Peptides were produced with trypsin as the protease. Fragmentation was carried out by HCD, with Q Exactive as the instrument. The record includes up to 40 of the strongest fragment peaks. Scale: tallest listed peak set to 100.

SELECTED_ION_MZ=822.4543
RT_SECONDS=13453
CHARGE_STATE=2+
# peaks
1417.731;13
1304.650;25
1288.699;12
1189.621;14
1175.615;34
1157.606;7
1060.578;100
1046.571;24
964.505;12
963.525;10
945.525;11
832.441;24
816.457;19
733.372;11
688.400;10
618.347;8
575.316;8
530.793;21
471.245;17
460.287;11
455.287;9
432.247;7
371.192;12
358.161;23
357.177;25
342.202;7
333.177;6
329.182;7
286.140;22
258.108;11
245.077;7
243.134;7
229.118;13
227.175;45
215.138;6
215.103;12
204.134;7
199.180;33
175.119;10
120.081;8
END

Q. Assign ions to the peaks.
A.
175.119,y1 +R
460.287,y4 +ALT
575.316,y5 +D
688.400,y6 +L
816.457,y8 +GA
963.525,y9 +F
1060.578,y10 +P
530.793,y10++
1189.621,y11 +E
1304.650,y12 +D
1417.731,y13 +L
227.175,b2 +LL
455.287,b4 +LD
199.180,a2
215.138,internal LT
229.118,internal LD
245.077,internal DE
342.202,internal LLD
357.177,internal GALD
358.161,internal LDE
371.192,internal ALDA
471.245,internal LLDE
120.081,imm F

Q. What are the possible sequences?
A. LLLDEPFGALDALTR [0.99]

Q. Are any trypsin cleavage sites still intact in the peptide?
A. No.